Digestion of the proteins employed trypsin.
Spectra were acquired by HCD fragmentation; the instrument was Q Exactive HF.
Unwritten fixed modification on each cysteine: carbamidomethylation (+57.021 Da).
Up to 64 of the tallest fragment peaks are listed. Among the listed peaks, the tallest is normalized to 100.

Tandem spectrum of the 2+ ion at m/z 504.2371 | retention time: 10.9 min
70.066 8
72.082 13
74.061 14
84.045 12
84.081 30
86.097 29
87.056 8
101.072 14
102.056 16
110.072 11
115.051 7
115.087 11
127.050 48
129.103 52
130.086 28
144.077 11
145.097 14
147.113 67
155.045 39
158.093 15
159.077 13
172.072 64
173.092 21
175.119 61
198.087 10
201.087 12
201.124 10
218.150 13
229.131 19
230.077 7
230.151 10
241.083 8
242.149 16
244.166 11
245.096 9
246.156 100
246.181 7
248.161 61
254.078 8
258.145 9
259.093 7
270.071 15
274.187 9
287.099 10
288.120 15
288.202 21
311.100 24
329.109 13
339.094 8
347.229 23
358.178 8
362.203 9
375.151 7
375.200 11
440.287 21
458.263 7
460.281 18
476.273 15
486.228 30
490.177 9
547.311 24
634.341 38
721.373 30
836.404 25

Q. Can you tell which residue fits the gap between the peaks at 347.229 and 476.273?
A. A residue mass of 129.043, that of glutamate (E), matches the observed gap of 129.044.

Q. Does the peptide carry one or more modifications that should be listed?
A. None to report.

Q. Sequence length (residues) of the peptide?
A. Residues: 10.

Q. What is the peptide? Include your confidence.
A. {"GNDSSAEVTK": "99%"}

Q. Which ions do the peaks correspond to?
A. y1+ (147.113); b2+ (172.072); y2+ (248.161); y1-H2O+ (129.103); b2-NH3+ (155.045); y6+ (634.341); imm(K-NH3) (84.081); y7+ (721.373); y1-NH3+ (130.086); y8+ (836.404); y5+ (547.311); y3+ (347.229); imm(E) (102.056); b3-NH3+ (270.071); int SAE (288.120); y4+ (476.273); imm(T) (74.061); imm(V) (72.082); imm(E-H2O) (84.045); a2+ (144.077); b3+ (287.099); y2-H2O+ (230.151); imm(N) (87.056); y4-H2O+ (458.263); int SSAE (375.151)

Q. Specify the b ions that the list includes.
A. b2 and b3.